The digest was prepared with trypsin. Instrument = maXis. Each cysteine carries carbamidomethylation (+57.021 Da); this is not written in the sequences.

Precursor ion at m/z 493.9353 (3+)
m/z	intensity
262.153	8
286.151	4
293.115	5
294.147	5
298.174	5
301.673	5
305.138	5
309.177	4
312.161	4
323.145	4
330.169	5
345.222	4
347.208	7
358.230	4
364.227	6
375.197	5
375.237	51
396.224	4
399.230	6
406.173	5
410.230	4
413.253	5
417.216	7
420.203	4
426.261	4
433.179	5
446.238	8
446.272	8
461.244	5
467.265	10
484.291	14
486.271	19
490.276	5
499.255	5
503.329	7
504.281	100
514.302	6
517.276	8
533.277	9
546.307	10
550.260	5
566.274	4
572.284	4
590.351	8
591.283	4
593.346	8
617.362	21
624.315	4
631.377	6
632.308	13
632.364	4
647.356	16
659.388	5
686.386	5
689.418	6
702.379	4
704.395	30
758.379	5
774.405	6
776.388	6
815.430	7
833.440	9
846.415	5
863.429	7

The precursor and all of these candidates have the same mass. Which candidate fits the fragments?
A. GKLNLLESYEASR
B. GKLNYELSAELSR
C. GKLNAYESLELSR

C, which is GKLNAYESLELSR. Series b and y, matched ions: 3 for A, 5 for B and 12 for C.

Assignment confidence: confident, 99%
Explained peaks: y4 at 504.281; y3 at 375.237; y6 at 704.395; y5 at 617.362; y4-H2O at 486.271; b6 at 647.356; b5 at 484.291; b5-NH3 at 467.265; y7 at 833.440; y2 at 262.153; b8 at 863.429; y7++ at 417.216; y7-H2O at 815.430; b7 at 776.388; ESL internal at 330.169; y6-H2O at 686.386; b8-NH3 at 846.415; YE internal at 293.115; b4 at 413.253; b7-H2O at 758.379; b4-NH3 at 396.224